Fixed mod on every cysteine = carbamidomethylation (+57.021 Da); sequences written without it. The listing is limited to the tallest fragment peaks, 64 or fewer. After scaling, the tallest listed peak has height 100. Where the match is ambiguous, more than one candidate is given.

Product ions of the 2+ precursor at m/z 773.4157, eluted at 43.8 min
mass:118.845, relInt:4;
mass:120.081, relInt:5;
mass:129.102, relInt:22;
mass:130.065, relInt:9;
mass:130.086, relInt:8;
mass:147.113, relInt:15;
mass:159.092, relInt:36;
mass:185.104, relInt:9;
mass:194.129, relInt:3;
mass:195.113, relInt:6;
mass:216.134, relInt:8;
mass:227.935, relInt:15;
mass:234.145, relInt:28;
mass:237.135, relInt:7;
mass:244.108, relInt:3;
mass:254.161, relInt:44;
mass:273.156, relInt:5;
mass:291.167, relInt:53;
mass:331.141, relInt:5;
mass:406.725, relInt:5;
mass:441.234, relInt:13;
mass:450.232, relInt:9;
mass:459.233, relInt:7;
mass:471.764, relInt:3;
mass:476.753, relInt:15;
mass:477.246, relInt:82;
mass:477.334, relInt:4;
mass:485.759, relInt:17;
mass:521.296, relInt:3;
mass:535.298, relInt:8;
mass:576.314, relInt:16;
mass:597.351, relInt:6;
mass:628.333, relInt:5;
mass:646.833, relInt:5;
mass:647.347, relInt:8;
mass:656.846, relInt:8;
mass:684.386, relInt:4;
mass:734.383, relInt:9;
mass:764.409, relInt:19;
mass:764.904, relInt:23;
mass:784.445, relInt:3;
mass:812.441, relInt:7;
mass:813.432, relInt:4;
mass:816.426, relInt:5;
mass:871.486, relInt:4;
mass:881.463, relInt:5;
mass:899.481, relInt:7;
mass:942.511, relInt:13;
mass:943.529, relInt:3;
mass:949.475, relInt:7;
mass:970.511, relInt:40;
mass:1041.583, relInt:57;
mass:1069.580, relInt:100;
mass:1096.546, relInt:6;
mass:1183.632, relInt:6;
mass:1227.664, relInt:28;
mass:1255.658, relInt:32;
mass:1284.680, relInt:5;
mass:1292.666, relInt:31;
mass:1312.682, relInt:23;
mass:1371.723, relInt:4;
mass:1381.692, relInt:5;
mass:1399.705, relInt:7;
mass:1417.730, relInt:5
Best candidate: PRPVFSQSAVWGSK, probability 0.99
Mods: none
Formula: C71H108N20O19
Mass error: +4.5 ppm
Organism: Heterocephalus glaber
Order not fixed by the main ion series: P1-R2, P3-V4
Fragment assignments: 120.081 is imm F, 129.102 is y1-H2O, 130.086 is y1-NH3, 147.113 is y1, 159.092 is imm W, 216.134 is y2-H2O, 234.145 is y2, 237.135 is b2-NH3, 244.108 is internal WG, 254.161 is b2, 273.156 is y3-H2O, 291.167 is y3, 331.141 is internal WGS, 406.725 is b7++, 441.234 is b8-H2O++, 459.233 is y4-H2O, 476.753 is b9-H2O++, 477.246 is y4, 485.759 is b9++, 535.298 is b10++, 576.314 is y5, 597.351 is b5, 628.333 is b11++, 646.833 is y12++, 647.347 is y6, 656.846 is b12++, 684.386 is b6, 734.383 is y7, 764.409 is prec-H2O++, 764.904 is prec-NH3++, 784.445 is a7, 812.441 is b7, 881.463 is b8-H2O, 899.481 is b8, 942.511 is a9, 949.475 is y9, 970.511 is b9, 1041.583 is a10, 1069.580 is b10, 1096.546 is y10, 1227.664 is a11, 1255.658 is b11, 1284.680 is a12, 1292.666 is y12, 1312.682 is b12, 1371.723 is a13, 1381.692 is b13-H2O, 1399.705 is b13

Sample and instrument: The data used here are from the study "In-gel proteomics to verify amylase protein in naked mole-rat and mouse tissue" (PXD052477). The study covers Mus musculus and Heterocephalus glaber. Sample conditions: extract: in-gel tryptic digest. Proteolytic enzyme: trypsin. Run on Orbitrap Exploris 480, fragmented with HCD.